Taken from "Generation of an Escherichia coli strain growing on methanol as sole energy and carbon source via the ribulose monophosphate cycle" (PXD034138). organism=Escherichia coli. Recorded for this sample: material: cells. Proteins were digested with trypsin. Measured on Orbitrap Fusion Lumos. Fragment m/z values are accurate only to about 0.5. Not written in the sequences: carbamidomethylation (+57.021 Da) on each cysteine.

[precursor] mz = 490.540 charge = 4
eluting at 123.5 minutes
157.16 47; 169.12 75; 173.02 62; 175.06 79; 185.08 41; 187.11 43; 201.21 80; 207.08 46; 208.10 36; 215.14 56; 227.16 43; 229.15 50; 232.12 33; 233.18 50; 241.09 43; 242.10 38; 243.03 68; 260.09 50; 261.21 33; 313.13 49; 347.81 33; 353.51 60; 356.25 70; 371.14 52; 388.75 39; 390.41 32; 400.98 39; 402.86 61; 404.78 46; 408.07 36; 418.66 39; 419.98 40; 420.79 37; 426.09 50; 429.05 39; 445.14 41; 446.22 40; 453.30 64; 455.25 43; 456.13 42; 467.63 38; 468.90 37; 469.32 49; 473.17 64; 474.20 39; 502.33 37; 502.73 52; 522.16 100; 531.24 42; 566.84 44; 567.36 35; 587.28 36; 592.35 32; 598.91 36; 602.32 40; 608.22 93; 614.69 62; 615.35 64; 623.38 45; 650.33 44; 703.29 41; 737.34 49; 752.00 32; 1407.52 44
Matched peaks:
201.21  a2
473.17  y12 3+
615.35  y5
260.09  y2
229.15  b2
467.63  b9 2+
502.33  y4
Assignment: VEGTGVRHPVQALLEIIK
Estimated probability: 0.98
Explained intensity: 12%
Cleavages seen: 6 of 17
Protein match: D-2-hydroxyglutarate dehydrogenase (ydiJ, P77748)
Protein's organism: Escherichia coli
Order not fixed by the main ion series: V1-E2, G3-V6, R7-P9, V10-L13, E15-I16, I17-K18